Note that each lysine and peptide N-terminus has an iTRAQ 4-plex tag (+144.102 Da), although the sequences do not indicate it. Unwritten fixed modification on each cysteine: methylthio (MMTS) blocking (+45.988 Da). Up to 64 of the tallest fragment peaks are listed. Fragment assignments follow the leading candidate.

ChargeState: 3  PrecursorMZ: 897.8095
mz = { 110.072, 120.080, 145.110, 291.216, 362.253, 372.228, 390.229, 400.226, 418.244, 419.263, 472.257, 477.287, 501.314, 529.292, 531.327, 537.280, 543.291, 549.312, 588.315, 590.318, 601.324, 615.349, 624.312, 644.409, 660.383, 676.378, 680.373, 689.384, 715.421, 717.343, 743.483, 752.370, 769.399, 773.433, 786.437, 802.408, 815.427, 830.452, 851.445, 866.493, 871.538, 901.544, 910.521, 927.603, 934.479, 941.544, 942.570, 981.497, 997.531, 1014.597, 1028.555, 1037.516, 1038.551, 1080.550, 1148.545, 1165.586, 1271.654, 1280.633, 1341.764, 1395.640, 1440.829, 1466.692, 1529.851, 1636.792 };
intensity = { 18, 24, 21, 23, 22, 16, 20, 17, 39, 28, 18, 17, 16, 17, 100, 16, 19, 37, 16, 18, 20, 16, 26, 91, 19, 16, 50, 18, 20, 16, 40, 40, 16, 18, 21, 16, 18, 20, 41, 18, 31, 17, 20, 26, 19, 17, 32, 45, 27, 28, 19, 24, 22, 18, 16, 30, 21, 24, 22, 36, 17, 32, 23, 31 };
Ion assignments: 531.327 is b4, 644.409 is b5, 851.445 is y7, 752.370 is y6, 743.483 is b6, 418.244 is b3, 1395.640 is y11, 942.570 is b8, 1466.692 is y12, 1636.792 is y14, 871.538 is b7, 1165.586 is y9, 624.312 is y5, 1037.516 is y8, 120.080 is F immonium, 145.110 is whole tag, 400.226 is b3-H2O, 1148.545 is y9-NH3, 537.280 is y4
Potential peptides: {"TTALLVQALGLADDQWVQSFQSR": 0.99}
Calculated monoisotopic mass: 2690.4150 Da | Error: -3.1 ppm | Bond coverage: 15 of 22 | From protein: Ferrochelatase (hemH, B7J3S5) | Residues: 215-237 | Precursor neutral mass: 2690.407 Da | Residues whose order the peaks leave open: T1-A3, G10-L11, F20-R23

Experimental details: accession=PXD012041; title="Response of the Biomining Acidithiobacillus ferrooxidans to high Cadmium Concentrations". Sample species: Acidithiobacillus ferrooxidans ATCC 53993. The digesting enzyme was trypsin. Spectra from TripleTOF 5600.